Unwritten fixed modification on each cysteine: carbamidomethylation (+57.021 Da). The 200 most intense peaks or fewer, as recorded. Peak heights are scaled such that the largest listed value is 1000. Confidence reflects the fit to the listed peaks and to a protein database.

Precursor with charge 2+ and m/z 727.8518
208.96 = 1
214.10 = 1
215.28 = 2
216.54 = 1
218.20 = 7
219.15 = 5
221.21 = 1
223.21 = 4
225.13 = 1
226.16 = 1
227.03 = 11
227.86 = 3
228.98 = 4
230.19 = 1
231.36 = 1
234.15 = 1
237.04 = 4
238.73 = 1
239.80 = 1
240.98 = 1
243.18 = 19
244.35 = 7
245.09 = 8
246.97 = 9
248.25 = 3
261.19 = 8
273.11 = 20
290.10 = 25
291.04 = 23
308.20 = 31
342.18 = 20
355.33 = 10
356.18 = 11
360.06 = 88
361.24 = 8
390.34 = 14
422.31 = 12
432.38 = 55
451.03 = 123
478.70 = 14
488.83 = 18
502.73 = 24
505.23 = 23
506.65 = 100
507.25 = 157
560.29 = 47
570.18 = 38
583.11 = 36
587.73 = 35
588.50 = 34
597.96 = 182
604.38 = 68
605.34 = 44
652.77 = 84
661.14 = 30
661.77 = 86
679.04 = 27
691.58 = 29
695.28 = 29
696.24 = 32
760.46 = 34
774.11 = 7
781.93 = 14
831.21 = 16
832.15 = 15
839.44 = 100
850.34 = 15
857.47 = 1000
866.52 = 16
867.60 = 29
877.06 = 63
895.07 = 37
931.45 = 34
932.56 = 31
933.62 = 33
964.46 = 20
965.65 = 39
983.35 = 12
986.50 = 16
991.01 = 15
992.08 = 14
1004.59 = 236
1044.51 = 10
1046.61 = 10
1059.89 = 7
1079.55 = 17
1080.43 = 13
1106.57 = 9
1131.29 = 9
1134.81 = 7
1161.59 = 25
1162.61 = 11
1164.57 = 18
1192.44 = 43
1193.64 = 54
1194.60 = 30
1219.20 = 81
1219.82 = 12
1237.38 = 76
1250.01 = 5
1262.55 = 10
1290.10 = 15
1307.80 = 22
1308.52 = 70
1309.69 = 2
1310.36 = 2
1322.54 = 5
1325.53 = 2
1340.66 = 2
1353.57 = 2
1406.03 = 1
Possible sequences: {"[Formyl]-DFCFPSLQTIAK": "high"}
PTMs: formylation on the N-terminus
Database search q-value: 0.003
Protein: Replication initiation factor RepA (repA, Q84BM6)
Position in protein: 107-118
Organism: Bacillus subtilis
Measured neutral mass: 1453.689 Da
Peak assignments:
- 273.11: b2-H2O+
- 432.38: y4+
- 451.03: b3+
- 502.73: y9++
- 560.29: y5+
- 570.18: a4+
- 597.96: b4+
- 695.28: b5+
- 760.46: y7+
- 839.44: y8-H2O+
- 857.47: y8+
- 1004.59: y9+
- 1237.38: b10+
- 1308.52: b11+
- 1309.69: b11+ M+1

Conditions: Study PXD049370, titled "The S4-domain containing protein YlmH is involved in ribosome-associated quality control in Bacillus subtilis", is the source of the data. Species sampled: Bacillus subtilis subsp. subtilis str. 168. Recorded for this sample: strain: 168; material: cells; medium: LB; extract: anti-FLAG affinity pull-down, in-gel tryptic digest. For digestion, trypsin was used. MS/MS acquired on Q Exactive Plus. Fragment tolerance: 0.5 m/z.